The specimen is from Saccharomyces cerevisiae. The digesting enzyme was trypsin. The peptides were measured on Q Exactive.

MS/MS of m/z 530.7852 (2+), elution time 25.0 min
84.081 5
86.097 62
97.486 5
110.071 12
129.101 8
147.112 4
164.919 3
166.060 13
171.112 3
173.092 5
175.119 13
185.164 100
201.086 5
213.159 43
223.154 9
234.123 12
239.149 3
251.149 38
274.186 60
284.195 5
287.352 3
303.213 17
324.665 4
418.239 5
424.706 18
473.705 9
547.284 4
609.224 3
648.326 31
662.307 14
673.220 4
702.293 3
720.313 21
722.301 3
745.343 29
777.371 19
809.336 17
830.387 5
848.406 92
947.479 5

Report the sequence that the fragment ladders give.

Precursor at m/z 530.7852 and 2+, hence neutral mass 1059.556 Da.

From the C-terminus, the y series, with water plus one proton (19.018) as its origin:
y1 147.112: +128.094 = K
y2 303.213: +156.101 = R
y3 418.239: +115.026 = D
y4 547.284: +129.045 = E
y5 648.326: +101.042 = T
y6 777.371: +129.045 = E
y7 848.406: +71.035 = A
y8 947.479: +99.073 = V
From: last y ion; to: whole peptide (MH+); difference: 113.08 = L/I

The b ions, taken from the N-terminus, build up from a proton (1.007):
b2 213.159: +212.152 = a gap consistent with L/I + V
b3 284.195: +71.036 = A

The peptide matched here is LVAETEDRK; its mass is calculated as 1059.556 Da. Caveat: nothing in these steps tells L from I.

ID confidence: 99%
Ions assigned: imm K-NH3 = 84.08 | imm L/I = 86.10 | y_1-H2O = 129.10 | y_1 = 147.11 | VA internal = 171.11 | AE-CO internal = 173.09 | a_2 = 185.16 | AE internal = 201.09 | b_2 = 213.16 | b_3 = 284.20 | y_2 = 303.21 | y_5 2+ = 324.67 | y_3 = 418.24 | y_7 2+ = 424.71 | y_4 = 547.28 | y_5 = 648.33 | y_6 = 777.37 | y_7-H2O = 830.39 | y_7 = 848.41 | y_8 = 947.48